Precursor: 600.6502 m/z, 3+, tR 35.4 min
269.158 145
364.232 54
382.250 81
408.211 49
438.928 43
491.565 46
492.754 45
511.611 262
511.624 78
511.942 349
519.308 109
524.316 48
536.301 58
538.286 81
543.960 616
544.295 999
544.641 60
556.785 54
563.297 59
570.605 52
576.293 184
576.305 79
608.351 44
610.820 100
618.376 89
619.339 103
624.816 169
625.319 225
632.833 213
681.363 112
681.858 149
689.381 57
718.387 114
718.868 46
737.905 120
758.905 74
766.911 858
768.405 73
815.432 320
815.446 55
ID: (ac)-GAPPGYRPSAWVHLLH, 99%
Formula: C85H122N24O20 | Intensity explained: 64% | Bond coverage: 8 of 15 | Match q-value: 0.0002 | Source protein: Protein tweety homolog 1 (Ttyh1, Q9D3A9) | Residues: 2-17 | Species: Mus musculus | Residues whose order the peaks leave open: G1-A2, G5-Y6, R7-W11, L15-H16
Fragment matches: 269.158 (y_2); 382.250 (y_3); 511.611 (y_13+++); 511.942 (y_13+++ isotope); 519.308 (y_4); 536.301 (internal WVHL); 543.960 (y_14+++); 544.295 (y_14+++ isotope); 608.351 (y_10++); 618.376 (y_5); 681.363 (y_11-NH3++); 718.387 (y_12++); 766.911 (y_13++); 815.432 (y_14++)

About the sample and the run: Source species: Mus musculus. Conditions of this sample: material: cerebellum; extract: endogenous peptide extract. Data were acquired on peptides that had not been treated with a protease. Instrument for these spectra: timsTOF HT.